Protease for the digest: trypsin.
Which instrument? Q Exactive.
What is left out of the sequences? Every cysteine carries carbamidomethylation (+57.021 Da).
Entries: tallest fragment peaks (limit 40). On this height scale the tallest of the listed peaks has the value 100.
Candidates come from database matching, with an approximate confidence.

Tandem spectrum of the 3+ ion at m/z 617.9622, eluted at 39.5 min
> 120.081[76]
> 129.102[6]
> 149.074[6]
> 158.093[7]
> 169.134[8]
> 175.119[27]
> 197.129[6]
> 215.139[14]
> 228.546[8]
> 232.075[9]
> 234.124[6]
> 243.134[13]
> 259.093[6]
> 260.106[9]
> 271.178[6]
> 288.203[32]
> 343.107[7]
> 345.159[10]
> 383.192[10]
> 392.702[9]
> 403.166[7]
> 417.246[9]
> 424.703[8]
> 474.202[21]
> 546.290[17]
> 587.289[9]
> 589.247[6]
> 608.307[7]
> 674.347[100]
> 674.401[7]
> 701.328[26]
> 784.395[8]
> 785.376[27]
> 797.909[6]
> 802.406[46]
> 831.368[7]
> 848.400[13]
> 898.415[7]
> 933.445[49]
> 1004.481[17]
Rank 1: IECALNFAMQGAEEIR
Estimated confidence: 99%
PTMs: only the fixed ones
Formula: C78H126N22O26S2
Backbone bonds with an ion: 13 of 15
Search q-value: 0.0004
Fragment assignments:
120.081  Imm-F
158.093  y1-17
175.119  y1
215.139  a2
232.075  int CA
243.134  b2
259.093  int EE
260.106  int MQ
271.178  y2-17
288.203  y2
345.159  int CAL
392.702  y7-18^2
403.166  b3
417.246  y3
474.202  b4
546.290  y4
587.289  b5
674.347  y6
701.328  b6
784.395  y7-18
785.376  y7-17
802.406  y7
831.368  b7-17
848.400  b7
933.445  y8
1004.481  y9